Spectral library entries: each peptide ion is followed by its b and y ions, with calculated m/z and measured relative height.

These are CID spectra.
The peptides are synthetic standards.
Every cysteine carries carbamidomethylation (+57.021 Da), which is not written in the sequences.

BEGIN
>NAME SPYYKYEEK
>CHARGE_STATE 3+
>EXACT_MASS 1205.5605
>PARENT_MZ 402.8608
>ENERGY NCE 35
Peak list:
* 147.113 -> 1 y1
* 185.092 -> 8 b2
* 276.155 -> 5 y2
* 284.634 -> 3 y4^2
* 348.155 -> 3 b3
* 430.213 -> 11 y6^2
* 466.213 -> 2 b7^2
* 511.219 -> 1 b4
* 511.745 -> 100 y7^2
* 530.735 -> 2 b8^2
* 560.271 -> 26 y8^2
* 568.261 -> 5 y4
* 696.356 -> 3 y5
END

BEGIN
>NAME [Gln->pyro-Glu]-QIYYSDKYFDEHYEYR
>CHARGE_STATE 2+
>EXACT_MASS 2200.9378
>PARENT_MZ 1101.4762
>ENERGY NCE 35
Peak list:
* 338.182 -> 12 y2
* 388.187 -> 7 b3
* 467.225 -> 11 y3
* 522.737 -> 3 b8^2
* 551.250 -> 10 b4
* 579.746 -> 4 y8^2
* 596.271 -> 2 b9^2
* 630.288 -> 30 y4
* 638.282 -> 5 b5
* 653.785 -> 2 b10^2
* 661.278 -> 6 y9^2
* 718.306 -> 4 b11^2
* 725.325 -> 50 y10^2
* 753.309 -> 4 b6
* 767.347 -> 53 y5
* 782.839 -> 8 y11^2
* 786.836 -> 3 b12^2
* 826.355 -> 13 y12^2
* 868.367 -> 7 b13^2
* 881.404 -> 3 b7
* 896.390 -> 100 y6
* 907.886 -> 59 y13^2
* 932.889 -> 2 b14^2
* 989.418 -> 11 y14^2
* 1011.417 -> 57 y7
* 1014.420 -> 13 b15^2
* 1044.467 -> 28 b8
* 1045.960 -> 12 y15^2
* 1158.485 -> 87 y8
* 1191.536 -> 11 b9
* 1306.563 -> 48 b10
* 1321.548 -> 93 y9
* 1435.605 -> 5 b11
* 1449.643 -> 22 y10
* 1564.670 -> 11 y11
* 1572.664 -> 16 b12
* 1651.702 -> 16 y12
* 1735.728 -> 10 b13
* 1864.770 -> 15 b14
END

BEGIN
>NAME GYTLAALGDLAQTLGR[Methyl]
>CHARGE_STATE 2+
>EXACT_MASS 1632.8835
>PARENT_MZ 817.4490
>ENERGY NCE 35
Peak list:
* 246.156 -> 8 y2
* 322.140 -> 1 b3
* 359.240 -> 5 y3
* 460.288 -> 23 y4
* 506.261 -> 5 b5
* 577.298 -> 12 b6
* 588.346 -> 36 y5
* 656.883 -> 3 y13^2
* 659.383 -> 31 y6
* 690.382 -> 36 b7
* 707.407 -> 2 y14^2
* 747.404 -> 12 b8
* 772.468 -> 10 y7
* 788.938 -> 2 y15^2
* 862.430 -> 7 b9
* 887.495 -> 27 y8
* 944.516 -> 100 y9
* 975.515 -> 18 b10
* 1046.552 -> 24 b11
* 1057.600 -> 25 y10
* 1128.637 -> 20 y11
* 1174.610 -> 18 b12
* 1199.674 -> 8 y12
* 1275.658 -> 8 b13
* 1388.742 -> 18 b14
* 1445.763 -> 12 b15
END

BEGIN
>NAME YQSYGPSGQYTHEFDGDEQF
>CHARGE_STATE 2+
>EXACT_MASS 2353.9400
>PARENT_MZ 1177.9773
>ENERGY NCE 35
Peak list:
* 379.161 -> 4 b3
* 423.187 -> 3 y3
* 595.236 -> 6 y5
* 599.246 -> 5 b5
* 612.744 -> 1 y10^2
* 696.299 -> 1 b6
* 710.263 -> 8 y6
* 783.331 -> 4 b7
* 823.350 -> 2 b14^2
* 840.352 -> 3 b8
* 857.331 -> 9 y7
* 878.858 -> 11 y15^2
* 880.863 -> 6 b15^2
* 907.369 -> 22 y16^2
* 909.374 -> 3 b16^2
* 966.887 -> 22 b17^2
* 968.411 -> 12 b9
* 986.374 -> 8 y8
* 988.900 -> 23 y17^2
* 1031.408 -> 22 b18^2
* 1032.416 -> 89 y18^2
* 1095.438 -> 100 b19^2
* 1096.446 -> 7 y19^2
* 1123.433 -> 23 y9
* 1131.474 -> 20 b10
* 1224.480 -> 29 y10
* 1232.522 -> 3 b11
* 1369.581 -> 8 b12
* 1387.544 -> 24 y11
* 1498.623 -> 13 b13
* 1515.602 -> 2 y12
* 1572.624 -> 20 y13
* 1645.692 -> 28 b14
* 1659.656 -> 1 y14
* 1756.708 -> 27 y15
* 1760.719 -> 35 b15
* 1813.730 -> 44 y16
* 1817.740 -> 6 b16
* 1932.767 -> 19 b17
* 1976.793 -> 6 y17
END

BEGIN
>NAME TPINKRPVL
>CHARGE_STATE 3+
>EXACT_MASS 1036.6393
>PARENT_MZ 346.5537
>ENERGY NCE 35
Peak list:
* 132.102 -> 5 y1
* 199.108 -> 7 b2
* 306.713 -> 1 y5^2
* 328.223 -> 4 y3
* 355.719 -> 1 b6^2
* 363.735 -> 5 y6^2
* 420.277 -> 32 y7^2
* 453.780 -> 28 b8^2
* 468.803 -> 100 y8^2
* 484.324 -> 1 y4
END

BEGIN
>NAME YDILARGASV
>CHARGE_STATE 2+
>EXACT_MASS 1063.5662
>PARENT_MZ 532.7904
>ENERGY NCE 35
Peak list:
* 205.118 -> 36 y2
* 279.098 -> 44 b2
* 333.177 -> 6 y4
* 366.706 -> 1 b6^2
* 392.182 -> 54 b3
* 393.745 -> 22 y8^2
* 395.216 -> 1 b7^2
* 430.735 -> 6 b8^2
* 451.259 -> 3 y9^2
* 474.251 -> 49 b9^2
* 489.278 -> 32 y5
* 505.266 -> 43 b4
* 560.315 -> 100 y6
* 576.303 -> 12 b5
* 673.399 -> 93 y7
* 732.404 -> 26 b6
* 786.483 -> 66 y8
* 789.425 -> 3 b7
* 860.462 -> 71 b8
* 901.510 -> 5 y9
* 947.495 -> 17 b9
END

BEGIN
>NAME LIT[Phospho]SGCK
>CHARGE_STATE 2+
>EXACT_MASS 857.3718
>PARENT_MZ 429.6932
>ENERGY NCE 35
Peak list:
* 147.113 -> 2 y1
* 227.175 -> 33 b2
* 307.143 -> 2 y2
* 316.609 -> 1 y5^2
* 364.165 -> 9 y3
* 373.151 -> 5 y6^2
* 408.189 -> 16 b3
* 451.197 -> 18 y4
* 495.221 -> 1 b4
* 632.211 -> 100 y5
* 712.274 -> 1 b6
* 745.295 -> 8 y6
END

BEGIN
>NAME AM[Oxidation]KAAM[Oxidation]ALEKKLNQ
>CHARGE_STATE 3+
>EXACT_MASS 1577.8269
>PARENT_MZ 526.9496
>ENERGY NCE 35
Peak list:
* 219.080 -> 12 b2
* 347.175 -> 6 b3
* 354.164 -> 18 b7^2
* 410.706 -> 12 b8^2
* 472.282 -> 12 y8^2
* 475.228 -> 6 b9^2
* 489.249 -> 12 b5
* 502.298 -> 6 y4
* 581.318 -> 24 y10^2
* 616.837 -> 59 y11^2
* 630.393 -> 12 y5
* 680.884 -> 100 y12^2
* 707.321 -> 24 b7
* 716.886 -> 12 b13^2
* 759.436 -> 24 y6
END

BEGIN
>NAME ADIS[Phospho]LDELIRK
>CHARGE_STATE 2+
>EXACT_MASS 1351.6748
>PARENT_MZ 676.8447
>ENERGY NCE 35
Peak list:
* 300.155 -> 2 b3
* 303.214 -> 16 y2
* 329.716 -> 2 y5^2
* 387.229 -> 5 y6^2
* 416.298 -> 8 y3
* 443.771 -> 3 y7^2
* 467.154 -> 3 b4
* 527.271 -> 15 y8^2
* 529.382 -> 15 y4
* 580.238 -> 10 b5
* 583.813 -> 35 y9^2
* 603.792 -> 8 b10^2
* 641.326 -> 12 y10^2
* 658.425 -> 100 y5
* 695.265 -> 8 b6
* 773.452 -> 18 y6
* 824.307 -> 5 b7
* 886.536 -> 9 y7
* 937.391 -> 1 b8
* 1050.475 -> 3 b9
* 1053.534 -> 2 y8
* 1206.577 -> 5 b10
END

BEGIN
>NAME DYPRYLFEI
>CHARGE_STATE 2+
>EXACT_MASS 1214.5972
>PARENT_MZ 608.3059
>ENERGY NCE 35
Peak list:
* 261.145 -> 7 y2
* 279.098 -> 12 b2
* 408.213 -> 21 y3
* 469.261 -> 52 y7^2
* 478.237 -> 6 b7^2
* 521.297 -> 1 y4
* 532.251 -> 5 b4
* 542.759 -> 100 b8^2
* 550.792 -> 1 y8^2
* 684.360 -> 2 y5
* 695.315 -> 2 b5
* 808.399 -> 39 b6
* 840.461 -> 1 y6
* 937.514 -> 48 y7
* 955.467 -> 37 b7
* 1084.510 -> 19 b8
END

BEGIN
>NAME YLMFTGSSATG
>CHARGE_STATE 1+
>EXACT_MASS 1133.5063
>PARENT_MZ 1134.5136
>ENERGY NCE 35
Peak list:
* 408.195 -> 2 b3
* 580.257 -> 23 y7
* 656.311 -> 9 b5
* 713.333 -> 14 b6
* 727.326 -> 25 y8
* 800.365 -> 20 b7
* 858.366 -> 23 y9
* 887.397 -> 29 b8
* 958.434 -> 89 b9
* 1059.482 -> 100 b10
END

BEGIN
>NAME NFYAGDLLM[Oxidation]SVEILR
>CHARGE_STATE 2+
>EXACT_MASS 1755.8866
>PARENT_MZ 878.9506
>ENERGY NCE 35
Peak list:
* 262.119 -> 5 b2
* 288.203 -> 16 y2
* 401.287 -> 22 y3
* 425.182 -> 41 b3
* 496.219 -> 14 b4
* 530.330 -> 78 y4
* 553.241 -> 4 b5
* 629.398 -> 16 y5
* 631.345 -> 2 y11^2
* 666.863 -> 4 y12^2
* 668.267 -> 12 b6
* 716.430 -> 59 y6
* 748.395 -> 100 y13^2
* 781.352 -> 22 b7
* 821.929 -> 11 y14^2
* 863.466 -> 77 y7
* 894.436 -> 16 b8
* 976.550 -> 73 y8
* 1041.471 -> 25 b9
* 1089.634 -> 28 y9
* 1128.503 -> 8 b10
* 1204.661 -> 19 y10
* 1227.571 -> 26 b11
* 1261.682 -> 87 y11
* 1332.719 -> 69 y12
* 1356.614 -> 20 b12
* 1469.698 -> 23 b13
* 1495.782 -> 20 y13
* 1582.782 -> 22 b14
END